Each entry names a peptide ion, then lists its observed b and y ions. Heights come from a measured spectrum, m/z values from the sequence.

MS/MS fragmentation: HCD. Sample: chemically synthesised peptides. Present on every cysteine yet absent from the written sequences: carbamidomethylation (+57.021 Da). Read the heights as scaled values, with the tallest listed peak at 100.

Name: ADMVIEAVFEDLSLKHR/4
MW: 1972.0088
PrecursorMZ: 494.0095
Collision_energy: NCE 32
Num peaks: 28
156.593 1 y2++
175.119 15 y1
187.071 7 b2
277.182 1 y4++
312.178 19 y2
318.112 22 b3
320.698 4 y5++
377.240 12 y6++
382.208 8 y9+++
415.231 1 y10+++
417.180 22 b4
434.754 20 y7++
440.273 13 y3
499.275 36 y8++
530.264 8 b5
553.357 11 y4
572.809 100 y9++
622.343 17 y10++
640.389 25 y5
657.862 16 y11++
659.307 10 b6
722.383 9 y12++
730.344 7 b7
753.473 13 y6
778.925 6 y13++
868.500 22 y7
997.543 12 y8
1144.611 7 y9

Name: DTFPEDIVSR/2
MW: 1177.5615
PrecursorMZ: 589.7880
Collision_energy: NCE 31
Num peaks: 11
175.119 3 y1
217.082 9 b2
262.151 4 y2
361.219 4 y3
408.217 57 y7++
474.303 11 y4
481.751 17 y8++
589.330 25 y5
718.373 16 y6
815.426 100 y7
962.494 10 y8

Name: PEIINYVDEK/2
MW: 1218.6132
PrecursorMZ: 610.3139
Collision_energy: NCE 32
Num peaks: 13
147.113 45 y1
227.103 100 b2
276.155 19 y2
340.187 40 b3
391.182 20 y3
453.271 8 b4
490.251 13 y4
567.314 5 b5
653.314 14 y5
767.357 26 y6
880.441 33 y7
993.525 33 y8
1122.568 17 y9

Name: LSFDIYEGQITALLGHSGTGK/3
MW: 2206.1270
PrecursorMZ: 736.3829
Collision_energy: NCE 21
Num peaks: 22
147.113 2 y1
201.123 23 b2
348.192 2 b3
362.203 1 y4
463.219 23 b4
521.288 2 y11++
576.303 19 b5
577.830 2 y12++
586.294 2 y6
641.859 2 y13++
643.316 6 y7
670.370 37 y14++
734.891 29 y15++
739.366 3 b6
756.400 3 y8
816.423 100 y16++
868.409 3 b7
872.965 29 y17++
930.479 35 y18++
1004.013 41 y19++
1041.569 2 y11
1047.529 18 y20++

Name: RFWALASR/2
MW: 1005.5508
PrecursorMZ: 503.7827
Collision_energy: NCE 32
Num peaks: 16
175.119 90 y1
259.158 24 y5++
262.151 8 y2
281.150 2 b4++
304.177 7 b2
333.188 10 y3
337.692 3 b5++
446.272 15 y4
490.256 8 b3
517.309 29 y5
561.293 34 b4
674.377 52 b5
703.389 67 y6
745.414 55 b6
832.446 46 b7
850.457 100 y7

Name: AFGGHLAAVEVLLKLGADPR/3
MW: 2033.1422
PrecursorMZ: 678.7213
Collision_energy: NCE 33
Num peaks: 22
175.119 6 y1
219.113 1 b2
272.172 100 y2
276.134 1 b3
470.215 4 b5
477.246 3 b10++
515.257 4 y5
526.780 4 b11++
583.299 6 b6
628.341 5 y6
654.336 4 b7
725.373 4 b8
756.436 3 y7
760.453 3 b15++
788.964 1 b16++
824.441 5 b9
869.520 2 y8
881.996 14 b18++
953.484 7 b10
1052.552 9 b11
1165.636 6 b12
1278.720 5 b13